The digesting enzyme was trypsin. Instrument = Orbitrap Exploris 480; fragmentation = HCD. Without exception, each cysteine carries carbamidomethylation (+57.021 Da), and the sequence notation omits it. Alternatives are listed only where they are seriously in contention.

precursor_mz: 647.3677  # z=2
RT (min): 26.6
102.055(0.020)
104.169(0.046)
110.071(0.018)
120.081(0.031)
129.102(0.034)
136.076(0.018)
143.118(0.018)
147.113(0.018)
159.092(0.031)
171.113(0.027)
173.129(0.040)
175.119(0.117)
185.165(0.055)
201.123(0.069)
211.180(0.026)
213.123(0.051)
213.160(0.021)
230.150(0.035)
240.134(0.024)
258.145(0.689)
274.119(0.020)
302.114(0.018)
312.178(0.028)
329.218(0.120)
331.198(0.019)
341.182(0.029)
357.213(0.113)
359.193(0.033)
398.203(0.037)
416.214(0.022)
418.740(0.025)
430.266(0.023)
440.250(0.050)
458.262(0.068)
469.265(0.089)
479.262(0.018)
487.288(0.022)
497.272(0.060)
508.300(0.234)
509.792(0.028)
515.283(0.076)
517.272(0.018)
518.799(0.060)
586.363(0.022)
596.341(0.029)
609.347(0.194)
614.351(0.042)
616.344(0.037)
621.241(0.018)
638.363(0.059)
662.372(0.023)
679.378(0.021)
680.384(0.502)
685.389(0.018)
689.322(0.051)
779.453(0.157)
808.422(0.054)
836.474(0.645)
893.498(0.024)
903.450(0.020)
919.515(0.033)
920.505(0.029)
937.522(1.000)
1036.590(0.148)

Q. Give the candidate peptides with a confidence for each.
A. SGLVTGVATPVHR (very strong, 99%)

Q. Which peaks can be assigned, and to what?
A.
| m/z | ion |
|---|---|
| 175.119 | y1 |
| 312.178 | y2 |
| 508.300 | y4 |
| 609.347 | y5 |
| 680.384 | y6 |
| 779.453 | y7 |
| 836.474 | y8 |
| 418.740 | y8 2+ |
| 937.522 | y9 |
| 469.265 | y9 2+ |
| 1036.590 | y10 |
| 518.799 | y10 2+ |
| 258.145 | b3 |
| 357.213 | b4 |
| 458.262 | b5 |
| 515.283 | b6 |
| 614.351 | b7 |
| 685.389 | b8 |
| 662.372 | y6-H2O |
| 919.515 | y9-H2O |
| 509.792 | y10-H2O 2+ |
| 240.134 | b3-H2O |
| 440.250 | b5-H2O |
| 497.272 | b6-H2O |
| 596.341 | b7-H2O |
| 230.150 | a3 |
| 329.218 | a4 |
| 430.266 | a5 |
| 487.288 | a6 |
| 638.363 | parent-H2O 2+ |
| 143.118 | internal-GL-CO |
| 171.113 | internal-GL |
| 173.129 | internal-VT-CO |
| 185.165 | internal-LV-CO |
| 201.123 | internal-VT |
| 213.160 | internal-LV |
| 110.071 | immonium H |

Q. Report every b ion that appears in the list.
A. b3, b4, b5, b6, b7 and b8.

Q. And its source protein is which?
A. Thioesterase (C0Q91_25575, A0A2A2UNY7, Streptomyces albidoflavus), residues 107 to 119.

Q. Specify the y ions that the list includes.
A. y1, y2, y4, y5, y6, y7, y8, y9 and y10.